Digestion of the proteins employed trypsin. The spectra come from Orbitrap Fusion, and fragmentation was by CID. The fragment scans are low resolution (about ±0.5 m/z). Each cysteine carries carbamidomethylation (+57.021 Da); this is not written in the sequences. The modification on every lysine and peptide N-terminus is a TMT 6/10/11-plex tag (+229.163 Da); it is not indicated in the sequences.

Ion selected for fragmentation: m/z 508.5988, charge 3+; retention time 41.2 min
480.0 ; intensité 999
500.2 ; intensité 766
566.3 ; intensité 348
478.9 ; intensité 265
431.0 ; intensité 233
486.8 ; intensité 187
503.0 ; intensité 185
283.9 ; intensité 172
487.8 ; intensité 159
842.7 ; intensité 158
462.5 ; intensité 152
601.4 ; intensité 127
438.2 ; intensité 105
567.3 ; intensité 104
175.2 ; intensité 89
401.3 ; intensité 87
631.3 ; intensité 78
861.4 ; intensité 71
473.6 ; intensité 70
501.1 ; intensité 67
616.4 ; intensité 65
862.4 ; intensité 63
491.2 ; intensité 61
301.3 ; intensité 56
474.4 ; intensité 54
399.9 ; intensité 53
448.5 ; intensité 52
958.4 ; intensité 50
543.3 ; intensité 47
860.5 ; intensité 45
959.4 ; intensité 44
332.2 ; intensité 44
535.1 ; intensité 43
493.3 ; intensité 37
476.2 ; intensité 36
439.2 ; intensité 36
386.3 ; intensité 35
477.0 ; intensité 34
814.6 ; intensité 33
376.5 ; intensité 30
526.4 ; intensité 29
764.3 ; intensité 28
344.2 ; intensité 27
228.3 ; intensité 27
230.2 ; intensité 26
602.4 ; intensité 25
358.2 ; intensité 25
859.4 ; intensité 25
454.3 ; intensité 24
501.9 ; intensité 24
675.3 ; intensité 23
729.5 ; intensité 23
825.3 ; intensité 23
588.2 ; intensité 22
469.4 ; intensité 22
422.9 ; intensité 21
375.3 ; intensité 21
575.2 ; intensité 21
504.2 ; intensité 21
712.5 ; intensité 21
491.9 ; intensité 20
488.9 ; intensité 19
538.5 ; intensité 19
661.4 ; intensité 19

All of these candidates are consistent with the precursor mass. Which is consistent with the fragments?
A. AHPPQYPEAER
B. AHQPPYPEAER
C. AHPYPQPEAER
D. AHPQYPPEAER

AHQPPYPEAER, listed as B.

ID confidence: 99%
Fragment annotation:
* 175.2 = y1
* 283.9 = b3²⁺
* 375.3 = y3
* 431.0 = y7²⁺
* 438.2 = b2
* 439.2 = b2 isotope
* 462.5 = b6²⁺
* 480.0 = y8²⁺
* 503.0 = precursor-H2O³⁺
* 566.3 = b3
* 567.3 = b3 isotope
* 601.4 = y5
* 602.4 = y5 isotope
* 675.3 = b10²⁺
* 764.3 = y6
* 861.4 = y7
* 958.4 = y8